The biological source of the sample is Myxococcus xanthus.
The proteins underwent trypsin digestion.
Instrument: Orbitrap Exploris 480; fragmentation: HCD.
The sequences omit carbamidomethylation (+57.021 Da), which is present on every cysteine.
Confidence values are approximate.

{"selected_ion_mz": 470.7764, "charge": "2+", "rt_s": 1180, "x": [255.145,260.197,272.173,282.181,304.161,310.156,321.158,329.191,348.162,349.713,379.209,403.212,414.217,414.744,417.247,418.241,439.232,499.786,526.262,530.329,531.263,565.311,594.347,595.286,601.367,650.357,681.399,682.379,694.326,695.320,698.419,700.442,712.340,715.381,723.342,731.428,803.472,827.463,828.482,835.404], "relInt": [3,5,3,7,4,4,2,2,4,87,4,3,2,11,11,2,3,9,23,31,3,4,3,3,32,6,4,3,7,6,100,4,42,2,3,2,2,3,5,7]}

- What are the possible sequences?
  - LEPALLER (99%)

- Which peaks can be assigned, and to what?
  * 282.18 = int. PAL
* 304.16 = y2
* 349.71 = y6++
* 417.25 = y3
* 530.33 = y4
* 601.37 = y5
* 681.40 = y6-NH3
* 698.42 = y6
* 827.46 = y7
Probable co-eluting peptide: NLWSTYR, 2+, precursor 470.24. Ions: b3 414.22, y3 439.23, y4 526.26, y5 712.34